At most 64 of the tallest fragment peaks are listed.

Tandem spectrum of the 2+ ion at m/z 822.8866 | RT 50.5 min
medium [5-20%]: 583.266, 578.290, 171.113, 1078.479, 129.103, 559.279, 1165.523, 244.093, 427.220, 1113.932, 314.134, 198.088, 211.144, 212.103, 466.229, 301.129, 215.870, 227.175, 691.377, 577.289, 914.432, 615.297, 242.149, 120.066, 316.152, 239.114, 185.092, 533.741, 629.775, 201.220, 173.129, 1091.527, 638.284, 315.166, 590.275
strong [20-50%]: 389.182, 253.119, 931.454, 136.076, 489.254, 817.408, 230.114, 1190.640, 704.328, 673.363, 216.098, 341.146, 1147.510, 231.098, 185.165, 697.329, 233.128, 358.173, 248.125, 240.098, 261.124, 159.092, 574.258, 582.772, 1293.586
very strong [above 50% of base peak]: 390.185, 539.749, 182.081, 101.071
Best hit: IPSEYGGLNM(+15.99)SQVAY
Conf.: 0.98
Close rivals: none found
Mods: oxidation on M10 | Error: +5.2 ppm | Explained intensity: 30% | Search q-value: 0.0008 | Source protein: Probable acyl-CoA dehydrogenase FadE10 (fadE10, P9WQF7) | Peptide ends: one end was not made by the enzyme | Order taken from the database: I1-P2, S3-E4
Marked peaks: {"Imm-Q": 101.071, "Imm-Y": 136.076, "y1": 182.081, "b2": 211.144, "y2": 253.119, "PSE internal": 314.134, "SQV internal": 315.166, "b4": 427.220, "b5": 590.275, "b7": 704.328, "b8": 817.408, "b9-NH3": 914.432, "b9": 931.454, "b10": 1078.479, "b11-H2O": 1147.510, "b11": 1165.523, "b12": 1293.586}

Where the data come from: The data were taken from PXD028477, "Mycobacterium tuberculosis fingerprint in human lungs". Species listed for the study: Homo sapiens and Mycobacterium tuberculosis H37Rv. Sample conditions: material: exhaled breath condensate; extract: total protein, trypsin digest. Proteins were cut into peptides with trypsin. The peptides were measured on Q Exactive HF-X.